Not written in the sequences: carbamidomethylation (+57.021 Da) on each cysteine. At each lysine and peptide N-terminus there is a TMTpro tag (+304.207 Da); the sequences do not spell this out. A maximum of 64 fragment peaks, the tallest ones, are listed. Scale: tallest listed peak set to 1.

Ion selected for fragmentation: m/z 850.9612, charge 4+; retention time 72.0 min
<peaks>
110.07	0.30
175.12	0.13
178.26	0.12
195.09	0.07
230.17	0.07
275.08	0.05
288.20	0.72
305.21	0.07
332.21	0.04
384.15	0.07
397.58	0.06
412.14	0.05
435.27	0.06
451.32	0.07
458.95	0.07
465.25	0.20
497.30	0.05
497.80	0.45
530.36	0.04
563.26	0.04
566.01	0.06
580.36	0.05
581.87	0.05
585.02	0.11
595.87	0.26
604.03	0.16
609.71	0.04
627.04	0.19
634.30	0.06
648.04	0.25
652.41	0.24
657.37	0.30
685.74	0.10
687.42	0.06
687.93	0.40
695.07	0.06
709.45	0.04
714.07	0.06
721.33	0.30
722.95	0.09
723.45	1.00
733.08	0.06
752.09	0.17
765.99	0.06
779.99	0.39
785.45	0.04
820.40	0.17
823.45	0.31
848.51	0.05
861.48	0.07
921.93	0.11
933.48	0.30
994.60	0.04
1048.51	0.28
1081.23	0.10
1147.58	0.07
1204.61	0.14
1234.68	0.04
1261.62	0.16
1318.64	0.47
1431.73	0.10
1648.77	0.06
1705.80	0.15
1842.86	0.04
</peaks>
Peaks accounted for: y1 (175.12), y2 (288.20), y4 (563.26), y5 (634.30), y6 (721.33), y7 (820.40), y8 (933.48), y9 (1048.51), y10 (1147.58), y11 (1204.61), y12 (1261.62), y13 (1318.64), y14 (1431.73), y16 (1648.77), y17 (1705.80), y18 (1842.86), y18²⁺ (921.93), b1 (465.25), b3 (994.60), b3²⁺ (497.80), b5²⁺ (595.87), b6²⁺ (652.41), b7²⁺ (687.93), b8²⁺ (723.45), b9²⁺ (779.99), b10²⁺ (848.51), b10³⁺ (566.01), b11³⁺ (585.02), b12³⁺ (604.03), b13³⁺ (657.37), b14³⁺ (695.07), b15³⁺ (714.07), b16³⁺ (733.08), b17³⁺ (752.09), b19²⁺ (1234.68), b19³⁺ (823.45), int. HG (195.09), int. GGC (275.08), int. HGGC (412.14), int. PK (530.36), imm H (110.07), tag ion (305.21)
Peptide: CPKPVIAAIHGGCIGGGVDLVSACDIR
Posterior probability: 99%
Modifications: only the fixed ones
Molecular formula: C134[13C]14H248N38[15N]4O42S3
Theoretical neutral mass: 3399.8075 Da
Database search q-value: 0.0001
Protein's organism: Mus musculus
Measured neutral mass: 3399.816 Da

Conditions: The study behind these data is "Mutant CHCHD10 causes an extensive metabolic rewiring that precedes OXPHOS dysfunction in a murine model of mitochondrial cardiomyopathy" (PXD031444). The sample was taken from Mus musculus. Recorded for this sample: material: heart. Digest: trypsin. The fragmentation method was HCD, and the measurements were made on Orbitrap Fusion Lumos.